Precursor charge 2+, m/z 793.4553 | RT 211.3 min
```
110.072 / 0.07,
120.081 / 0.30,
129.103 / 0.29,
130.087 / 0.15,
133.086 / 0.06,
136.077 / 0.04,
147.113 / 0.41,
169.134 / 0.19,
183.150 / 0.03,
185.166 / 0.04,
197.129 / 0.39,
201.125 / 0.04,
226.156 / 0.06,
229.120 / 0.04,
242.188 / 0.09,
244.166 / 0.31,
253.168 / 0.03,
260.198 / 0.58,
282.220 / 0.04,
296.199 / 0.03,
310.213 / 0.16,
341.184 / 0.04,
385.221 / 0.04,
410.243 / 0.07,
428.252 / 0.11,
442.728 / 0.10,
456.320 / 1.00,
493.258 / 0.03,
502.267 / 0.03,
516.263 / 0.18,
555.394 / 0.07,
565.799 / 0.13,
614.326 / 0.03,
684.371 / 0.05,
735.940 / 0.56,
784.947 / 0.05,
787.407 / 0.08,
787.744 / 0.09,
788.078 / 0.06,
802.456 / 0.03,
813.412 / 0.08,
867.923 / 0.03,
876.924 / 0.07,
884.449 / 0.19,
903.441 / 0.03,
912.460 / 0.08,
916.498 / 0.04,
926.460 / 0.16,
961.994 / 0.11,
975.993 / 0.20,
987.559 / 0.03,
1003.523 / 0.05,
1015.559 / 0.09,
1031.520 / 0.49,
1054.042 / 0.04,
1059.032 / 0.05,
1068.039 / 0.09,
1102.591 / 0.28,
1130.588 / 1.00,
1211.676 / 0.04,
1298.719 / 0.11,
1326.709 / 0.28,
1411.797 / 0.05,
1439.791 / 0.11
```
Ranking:
  DLRAVEEAFVPVIK [0.99]
Modifications: none; Molecular formula: C73H120N18O21; Calculated monoisotopic mass: 1584.8875 Da; Matched intensity: 77%; Bond coverage: 11 of 13; Precursor neutral mass: 1584.896 Da
Interpreted peaks:
```
110.072 / 0.07 "?",
120.081 / 0.30 "immonium F",
129.103 / 0.29 "y1-H2O",
130.087 / 0.15 "y1-NH3",
133.086 / 0.06 "?",
136.077 / 0.04 "?",
147.113 / 0.41 "y1",
169.134 / 0.19 "int(VP-CO)",
183.150 / 0.03 "?",
185.166 / 0.04 "?",
197.129 / 0.39 "int(VP)",
201.125 / 0.04 "a2",
226.156 / 0.06 "?",
229.120 / 0.04 "b2",
242.188 / 0.09 "y2-H2O",
244.166 / 0.31 "?",
253.168 / 0.03 "?",
260.198 / 0.58 "y2",
282.220 / 0.04 "?",
296.199 / 0.03 "int(VPV)",
310.213 / 0.16 "int(PVI)",
341.184 / 0.04 "?",
385.221 / 0.04 "b3",
410.243 / 0.07 "?",
428.252 / 0.11 "?",
442.728 / 0.10 "b8++",
456.320 / 1.00 "y4",
493.258 / 0.03 "?",
502.267 / 0.03 "?",
516.263 / 0.18 "b9++",
555.394 / 0.07 "y5",
565.799 / 0.13 "b10++",
614.326 / 0.03 "b11++",
684.371 / 0.05 "b6",
735.940 / 0.56 "y13++",
784.947 / 0.05 "p-NH3++",
787.407 / 0.08 "?",
787.744 / 0.09 "?",
788.078 / 0.06 "?",
802.456 / 0.03 "?",
813.412 / 0.08 "b7",
867.923 / 0.03 "?",
876.924 / 0.07 "?",
884.449 / 0.19 "b8",
903.441 / 0.03 "?",
912.460 / 0.08 "?",
916.498 / 0.04 "?",
926.460 / 0.16 "?",
961.994 / 0.11 "?",
975.993 / 0.20 "?",
987.559 / 0.03 "?",
1003.523 / 0.05 "a9",
1015.559 / 0.09 "?",
1031.520 / 0.49 "b9",
1054.042 / 0.04 "?",
1059.032 / 0.05 "?",
1068.039 / 0.09 "?",
1102.591 / 0.28 "a10",
1130.588 / 1.00 "b10",
1211.676 / 0.04 "?",
1298.719 / 0.11 "a12",
1326.709 / 0.28 "b12",
1411.797 / 0.05 "a13",
1439.791 / 0.11 "b13"
```

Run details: This sample is of Homo sapiens origin. Sample details: material: colorectal tissue, microdissected cells (FFPE); clinical group: adenoma. Protein cleavage by trypsin. Fragmentation used: HCD.